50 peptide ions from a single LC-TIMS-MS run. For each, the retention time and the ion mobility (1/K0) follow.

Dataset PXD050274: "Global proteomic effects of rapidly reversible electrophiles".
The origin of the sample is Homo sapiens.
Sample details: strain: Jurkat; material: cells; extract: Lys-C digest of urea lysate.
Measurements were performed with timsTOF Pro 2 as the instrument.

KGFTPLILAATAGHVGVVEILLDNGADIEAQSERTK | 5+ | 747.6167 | 46.4 min | 0.987
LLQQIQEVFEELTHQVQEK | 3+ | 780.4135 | 53.0 min | 0.977
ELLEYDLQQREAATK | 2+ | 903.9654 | 28.4 min | 1.100
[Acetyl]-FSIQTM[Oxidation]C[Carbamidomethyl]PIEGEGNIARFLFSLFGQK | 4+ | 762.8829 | 52.9 min | 0.916
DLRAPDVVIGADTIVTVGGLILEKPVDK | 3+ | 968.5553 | 50.5 min | 1.164
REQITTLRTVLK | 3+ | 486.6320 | 24.7 min | 0.790
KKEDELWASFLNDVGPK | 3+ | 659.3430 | 40.0 min | 0.893
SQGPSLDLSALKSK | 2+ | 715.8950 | 29.5 min | 1.010
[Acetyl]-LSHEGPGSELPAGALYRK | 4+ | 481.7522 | 25.0 min | 0.787
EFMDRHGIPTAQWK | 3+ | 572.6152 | 27.9 min | 0.829
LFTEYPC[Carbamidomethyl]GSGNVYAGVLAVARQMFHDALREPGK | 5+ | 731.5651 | 52.3 min | 0.941
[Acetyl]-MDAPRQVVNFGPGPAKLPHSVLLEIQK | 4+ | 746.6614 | 39.3 min | 0.992
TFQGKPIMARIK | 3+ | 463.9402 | 22.5 min | 0.788
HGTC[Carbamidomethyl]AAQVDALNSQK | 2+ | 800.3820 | 18.8 min | 1.039
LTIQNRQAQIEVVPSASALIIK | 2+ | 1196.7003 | 37.7 min | 1.272
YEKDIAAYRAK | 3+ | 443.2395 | 17.5 min | 0.759
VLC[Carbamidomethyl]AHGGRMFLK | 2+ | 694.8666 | 22.9 min | 1.012
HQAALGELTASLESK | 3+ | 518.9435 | 17.4 min | 0.816
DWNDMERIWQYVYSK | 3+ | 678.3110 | 47.8 min | 0.807
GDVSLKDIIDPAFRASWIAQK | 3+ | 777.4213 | 42.4 min | 0.915
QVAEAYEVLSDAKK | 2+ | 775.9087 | 27.6 min | 1.065
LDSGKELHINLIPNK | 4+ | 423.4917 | 29.7 min | 0.783
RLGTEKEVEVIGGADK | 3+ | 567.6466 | 22.0 min | 0.845
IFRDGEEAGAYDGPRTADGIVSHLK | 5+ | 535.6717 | 29.3 min | 0.870
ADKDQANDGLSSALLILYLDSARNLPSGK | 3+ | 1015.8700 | 47.5 min | 1.190
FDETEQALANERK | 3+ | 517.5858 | 21.5 min | 0.816
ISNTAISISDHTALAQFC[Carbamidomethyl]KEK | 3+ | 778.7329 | 30.8 min | 1.025
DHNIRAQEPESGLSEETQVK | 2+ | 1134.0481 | 22.1 min | 1.187
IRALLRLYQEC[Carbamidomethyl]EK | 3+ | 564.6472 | 27.5 min | 0.837
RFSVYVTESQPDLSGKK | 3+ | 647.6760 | 26.2 min | 0.925
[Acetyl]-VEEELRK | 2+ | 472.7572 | 23.9 min | 0.813
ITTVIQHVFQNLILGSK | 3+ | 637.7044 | 47.9 min | 0.827
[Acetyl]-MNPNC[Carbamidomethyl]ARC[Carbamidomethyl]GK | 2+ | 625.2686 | 17.8 min | 0.889
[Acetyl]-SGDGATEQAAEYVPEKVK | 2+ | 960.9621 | 28.0 min | 1.186
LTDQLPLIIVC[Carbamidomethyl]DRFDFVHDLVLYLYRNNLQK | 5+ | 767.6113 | 56.6 min | 0.929
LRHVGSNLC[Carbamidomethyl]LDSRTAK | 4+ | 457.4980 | 18.6 min | 0.785
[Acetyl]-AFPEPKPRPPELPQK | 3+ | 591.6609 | 29.1 min | 0.890
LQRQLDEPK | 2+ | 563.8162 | 16.2 min | 0.886
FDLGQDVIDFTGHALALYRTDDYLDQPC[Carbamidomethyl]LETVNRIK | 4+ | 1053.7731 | 50.4 min | 1.123
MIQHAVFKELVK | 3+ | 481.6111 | 26.2 min | 0.779
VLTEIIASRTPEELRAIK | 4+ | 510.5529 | 33.1 min | 0.790
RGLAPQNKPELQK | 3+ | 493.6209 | 16.7 min | 0.810
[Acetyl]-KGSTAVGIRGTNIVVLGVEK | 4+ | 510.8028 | 25.3 min | 0.854
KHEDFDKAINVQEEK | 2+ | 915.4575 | 19.8 min | 1.069
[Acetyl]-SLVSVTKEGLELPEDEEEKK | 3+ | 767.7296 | 36.6 min | 1.000
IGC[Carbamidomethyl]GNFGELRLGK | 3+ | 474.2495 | 30.0 min | 0.750
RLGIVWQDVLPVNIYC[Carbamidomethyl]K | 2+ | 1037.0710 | 44.5 min | 1.174
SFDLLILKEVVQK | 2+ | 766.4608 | 43.4 min | 1.045
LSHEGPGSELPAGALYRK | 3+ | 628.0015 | 25.0 min | 0.922
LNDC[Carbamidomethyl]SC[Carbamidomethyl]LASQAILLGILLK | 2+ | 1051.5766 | 53.7 min | 1.213